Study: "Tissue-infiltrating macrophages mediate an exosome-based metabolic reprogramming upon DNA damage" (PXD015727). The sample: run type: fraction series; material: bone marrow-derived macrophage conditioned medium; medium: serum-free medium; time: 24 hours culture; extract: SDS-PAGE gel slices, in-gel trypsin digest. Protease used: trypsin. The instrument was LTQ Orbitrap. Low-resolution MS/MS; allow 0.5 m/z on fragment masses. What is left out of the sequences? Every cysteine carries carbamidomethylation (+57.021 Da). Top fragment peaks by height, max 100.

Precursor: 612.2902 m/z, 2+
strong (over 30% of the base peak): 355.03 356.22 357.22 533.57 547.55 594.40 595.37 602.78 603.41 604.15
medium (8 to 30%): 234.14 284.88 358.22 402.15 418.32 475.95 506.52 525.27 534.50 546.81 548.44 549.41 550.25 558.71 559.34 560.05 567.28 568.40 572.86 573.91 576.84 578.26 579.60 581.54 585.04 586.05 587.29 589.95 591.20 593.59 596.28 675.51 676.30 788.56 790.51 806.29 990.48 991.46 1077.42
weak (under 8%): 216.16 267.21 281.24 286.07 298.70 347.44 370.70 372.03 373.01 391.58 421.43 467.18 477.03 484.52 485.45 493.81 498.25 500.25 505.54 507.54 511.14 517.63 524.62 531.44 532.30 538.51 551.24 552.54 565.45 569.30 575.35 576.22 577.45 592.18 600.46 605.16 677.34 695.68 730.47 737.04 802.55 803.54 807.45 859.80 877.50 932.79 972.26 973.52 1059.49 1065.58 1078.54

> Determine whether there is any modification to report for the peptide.
None to report.

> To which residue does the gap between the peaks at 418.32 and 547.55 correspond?
The separation is 129.23, consistent with glutamate (E) at residue mass 129.04.

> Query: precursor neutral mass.
First m/z − 1.00728, then × 2: 1222.566 Da.

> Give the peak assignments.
{"y_2+ +SK": 234.14, "y_3+ +L": 347.44, "y_4+ +A": 418.32, "y_5+ +E": 547.55, "y_6+ +K": 675.51, "y_7+ +D": 790.51, "y_8++ +C": 475.95, "y_9+ +D": 1065.58, "y_9++": 533.57, "b_7+": 806.29, "b_8+ +A": 877.50, "b_9+ +L": 990.48, "b_10+ +S": 1077.42, "y_2-H2O+": 216.16, "b_9-NH3+": 973.52, "b_10-H2O+": 1059.49, "precursor-H2O++": 603.41, "precursor-NH3++": 604.15, "b_7+ iso1": 807.45, "b_9+ iso1": 991.46, "b_10+ iso1": 1078.54}

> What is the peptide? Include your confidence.
1. GTDCDKEALSK	99%

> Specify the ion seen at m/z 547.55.
The ion at m/z 547.55 is y_5+, corresponding to the last 5 residues (EALSK), charge 1+.

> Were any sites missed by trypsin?
The sequence shows 1: after K6.

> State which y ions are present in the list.
y2, y3, y4, y5, y6, y7, y8 and y9.